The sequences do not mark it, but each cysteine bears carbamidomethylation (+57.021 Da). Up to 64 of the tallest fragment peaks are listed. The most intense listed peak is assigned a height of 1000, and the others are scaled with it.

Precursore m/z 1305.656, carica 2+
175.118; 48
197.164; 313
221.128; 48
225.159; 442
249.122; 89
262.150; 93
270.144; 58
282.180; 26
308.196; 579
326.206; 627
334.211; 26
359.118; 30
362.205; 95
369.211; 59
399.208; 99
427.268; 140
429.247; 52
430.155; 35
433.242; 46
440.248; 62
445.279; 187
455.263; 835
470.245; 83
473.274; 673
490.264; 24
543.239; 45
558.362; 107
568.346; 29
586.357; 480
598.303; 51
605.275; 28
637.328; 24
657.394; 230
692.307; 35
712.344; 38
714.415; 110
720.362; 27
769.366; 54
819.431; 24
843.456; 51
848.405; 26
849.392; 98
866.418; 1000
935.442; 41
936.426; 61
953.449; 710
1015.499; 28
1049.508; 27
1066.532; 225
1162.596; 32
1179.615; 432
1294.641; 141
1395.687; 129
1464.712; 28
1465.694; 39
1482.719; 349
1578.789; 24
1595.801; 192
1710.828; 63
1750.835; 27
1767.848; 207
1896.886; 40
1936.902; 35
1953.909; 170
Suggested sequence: [+26.0157]-VVTFIAGEGDISTDLLSPGNQAHSR (90%)
Calculated mass: 2609.3085 Da; Matched intensity: 94%; Cleavages seen: 23 of 24; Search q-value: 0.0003; Species: Flavobacterium johnsoniae; Order not shown by the fragments: V1-V2
Matched peaks: 175.118 is y1+, 197.164 is a2+, 221.128 is TF-CO internal, 225.159 is b2+, 249.122 is TF internal, 262.150 is y2+, 308.196 is b3-H2O+, 326.206 is b3+, 359.118 is GEGD internal, 362.205 is TFI internal, 399.208 is y3+, 433.242 is TFIA internal, 445.279 is a4+, 455.263 is b4-H2O+, 470.245 is y4+, 473.274 is b4+, 558.362 is a5+, 568.346 is b5-H2O+, 586.357 is b5+, 598.303 is y5+, 605.275 is PGNQAH internal, 657.394 is b6+, 712.344 is y6+, 714.415 is b7+, 769.366 is y7+, 843.456 is b8+, 848.405 is y8-H2O+, 849.392 is y8-NH3+, 866.418 is y8+, 935.442 is y9-H2O+, 936.426 is y9-NH3+, 953.449 is y9+, 1015.499 is b10+, 1049.508 is y10-NH3+, 1066.532 is y10+, 1162.596 is y11-NH3+, 1179.615 is y11+, 1294.641 is y12+, 1395.687 is y13+, 1464.712 is y14-H2O+, 1465.694 is y14-NH3+, 1482.719 is y14+, 1578.789 is y15-NH3+, 1595.801 is y15+, 1710.828 is y16+, 1750.835 is y17-NH3+, 1767.848 is y17+, 1896.886 is y18+, 1936.902 is y19-NH3+, 1953.909 is y19+

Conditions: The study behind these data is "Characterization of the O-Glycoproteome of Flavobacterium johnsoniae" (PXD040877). This sample is of Flavobacterium johnsoniae UW101 origin. Sample conditions: strain: UW101; material: soluble fraction; extract: SDS-PAGE gel bands, trypsin digest. Enzyme used for proteolysis: trypsin. Which instrument? Orbitrap Fusion Lumos.